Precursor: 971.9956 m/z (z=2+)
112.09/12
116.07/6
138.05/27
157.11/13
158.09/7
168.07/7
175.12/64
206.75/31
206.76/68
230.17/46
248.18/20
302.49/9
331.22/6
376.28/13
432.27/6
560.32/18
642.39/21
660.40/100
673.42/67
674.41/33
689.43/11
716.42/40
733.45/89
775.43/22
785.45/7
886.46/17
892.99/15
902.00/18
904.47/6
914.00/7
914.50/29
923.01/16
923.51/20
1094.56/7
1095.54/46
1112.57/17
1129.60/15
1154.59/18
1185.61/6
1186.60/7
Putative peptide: [TMT6plex]-TTQRS[Phospho]REDLSALTR
Confidence in the match: highly likely
Alternative assignments: nothing close
Theoretical neutral mass: 1941.9836 Da
Backbone bonds with an ion: 8 of 13
Protein match: Tight junction protein ZO-3 (TJP3, O95049)
Observed mass: 1941.977 Da
Residues the ladder does not order: S5-R6, L9-T13
Peak identities: 112.09 is imm. R-NH3, 157.11 is y1-H2O, 158.09 is y1-NH3, 175.12 is y1, 230.17 is cleaved tag, 331.22 is b1, 432.27 is b2, 560.32 is b3, 642.39 is y6-H2O, 660.40 is y6, 716.42 is b4, 775.43 is y7, 785.45 is b5-H3PO4, 886.46 is y8-H2O, 904.47 is y8, 923.01 is precursor-H3PO4++, 923.51 is precursor-H3PO4++ M+1, 1129.60 is y10-H3PO4, 1185.61 is b8-H3PO4, 1186.60 is b8-H3PO4 M+1

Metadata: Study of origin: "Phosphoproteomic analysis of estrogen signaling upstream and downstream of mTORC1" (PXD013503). Taxon: Homo sapiens. Experimental condition: strain: MCF-7; material: cells; mixed conditions: estrogen; estrogen plus rapamycin. Mass spectrometer: Q Exactive.